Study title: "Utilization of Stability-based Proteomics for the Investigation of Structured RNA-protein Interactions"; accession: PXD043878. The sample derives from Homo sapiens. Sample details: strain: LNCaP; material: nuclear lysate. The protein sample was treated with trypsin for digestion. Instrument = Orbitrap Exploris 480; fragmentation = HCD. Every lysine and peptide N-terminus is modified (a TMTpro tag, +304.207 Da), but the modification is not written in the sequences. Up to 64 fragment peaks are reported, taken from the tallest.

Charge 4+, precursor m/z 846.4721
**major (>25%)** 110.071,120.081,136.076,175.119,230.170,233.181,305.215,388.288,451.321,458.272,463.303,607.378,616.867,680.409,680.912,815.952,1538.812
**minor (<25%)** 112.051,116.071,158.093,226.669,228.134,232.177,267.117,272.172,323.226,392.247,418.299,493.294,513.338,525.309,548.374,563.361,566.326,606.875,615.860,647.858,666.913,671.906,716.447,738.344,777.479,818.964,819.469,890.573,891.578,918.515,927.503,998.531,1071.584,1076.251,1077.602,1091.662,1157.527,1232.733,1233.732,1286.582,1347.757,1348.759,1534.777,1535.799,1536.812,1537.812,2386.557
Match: SKTVTSFYNQSAIDAAAEKPSVR 99%
Modifications: only the fixed ones; Chemical formula: C131[13C]21H247N33[15N]6O46; Error: -3.6 ppm; Intensity explained: 44%; Cleavages seen: 11 of 22; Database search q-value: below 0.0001; Neutral mass: 3381.859 Da
What each peak is:
y1: 175.119
cleaved tag: 305.215
immonium Y: 136.076
y4: 458.272
b7^2+ isotope: 680.912
y9^2+: 616.867
immonium F: 120.081
b6^2+ isotope: 607.378
b3^2+: 463.303
b7^2+: 680.409
b5^2+: 563.361
y10 isotope: 1348.759
b6^2+: 606.875
b1: 392.247
y9 isotope: 1233.732
y9: 1232.733
b9^2+ isotope: 819.469
y5 isotope: 891.578
y1-17: 158.093
y10: 1347.757
y5: 890.573
b9^2+: 818.964